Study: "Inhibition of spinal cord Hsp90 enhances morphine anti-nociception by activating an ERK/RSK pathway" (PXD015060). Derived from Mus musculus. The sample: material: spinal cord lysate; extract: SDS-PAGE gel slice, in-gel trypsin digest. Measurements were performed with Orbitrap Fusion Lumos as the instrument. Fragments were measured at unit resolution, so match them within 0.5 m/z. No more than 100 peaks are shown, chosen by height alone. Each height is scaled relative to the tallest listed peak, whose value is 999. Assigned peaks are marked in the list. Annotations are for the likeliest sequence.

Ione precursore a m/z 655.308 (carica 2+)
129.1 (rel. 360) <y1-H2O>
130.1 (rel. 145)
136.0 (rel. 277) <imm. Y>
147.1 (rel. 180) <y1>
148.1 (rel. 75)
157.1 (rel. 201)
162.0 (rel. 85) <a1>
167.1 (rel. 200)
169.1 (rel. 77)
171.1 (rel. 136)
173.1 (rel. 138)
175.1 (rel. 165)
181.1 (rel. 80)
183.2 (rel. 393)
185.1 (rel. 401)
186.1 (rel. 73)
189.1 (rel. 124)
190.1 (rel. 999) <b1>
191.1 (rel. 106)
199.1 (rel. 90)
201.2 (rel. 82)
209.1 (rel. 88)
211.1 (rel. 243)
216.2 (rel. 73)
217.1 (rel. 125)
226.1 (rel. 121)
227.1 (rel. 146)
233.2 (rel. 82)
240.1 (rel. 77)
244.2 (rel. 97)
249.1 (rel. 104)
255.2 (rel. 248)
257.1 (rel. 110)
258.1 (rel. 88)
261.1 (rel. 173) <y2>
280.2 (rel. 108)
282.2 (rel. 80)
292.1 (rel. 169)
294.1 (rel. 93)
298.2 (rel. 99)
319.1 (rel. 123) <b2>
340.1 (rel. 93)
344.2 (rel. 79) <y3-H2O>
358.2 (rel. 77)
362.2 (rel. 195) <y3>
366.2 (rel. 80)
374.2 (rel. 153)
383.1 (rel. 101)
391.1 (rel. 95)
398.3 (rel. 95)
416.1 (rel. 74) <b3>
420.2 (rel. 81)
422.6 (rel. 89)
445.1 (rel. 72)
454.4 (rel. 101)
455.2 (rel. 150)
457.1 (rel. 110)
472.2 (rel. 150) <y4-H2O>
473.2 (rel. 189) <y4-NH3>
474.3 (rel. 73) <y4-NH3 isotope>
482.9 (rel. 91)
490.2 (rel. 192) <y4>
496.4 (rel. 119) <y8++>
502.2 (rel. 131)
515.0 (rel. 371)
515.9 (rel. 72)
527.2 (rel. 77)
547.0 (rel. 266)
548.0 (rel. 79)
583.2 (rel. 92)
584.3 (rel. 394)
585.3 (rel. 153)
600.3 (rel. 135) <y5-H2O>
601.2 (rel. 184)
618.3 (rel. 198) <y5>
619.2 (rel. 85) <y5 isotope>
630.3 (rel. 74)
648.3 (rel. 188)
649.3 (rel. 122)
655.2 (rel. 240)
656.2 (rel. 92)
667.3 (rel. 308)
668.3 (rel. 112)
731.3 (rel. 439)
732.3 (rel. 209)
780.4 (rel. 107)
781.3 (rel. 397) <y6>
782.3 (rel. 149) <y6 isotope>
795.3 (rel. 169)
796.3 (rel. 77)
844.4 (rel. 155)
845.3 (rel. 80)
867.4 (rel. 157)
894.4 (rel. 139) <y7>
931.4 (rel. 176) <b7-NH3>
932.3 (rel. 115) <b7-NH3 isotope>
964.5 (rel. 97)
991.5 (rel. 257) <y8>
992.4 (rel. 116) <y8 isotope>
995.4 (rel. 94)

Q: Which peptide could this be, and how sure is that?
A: (+42.01)-M(+15.99)EPLYQQTNK
Conf.: 99%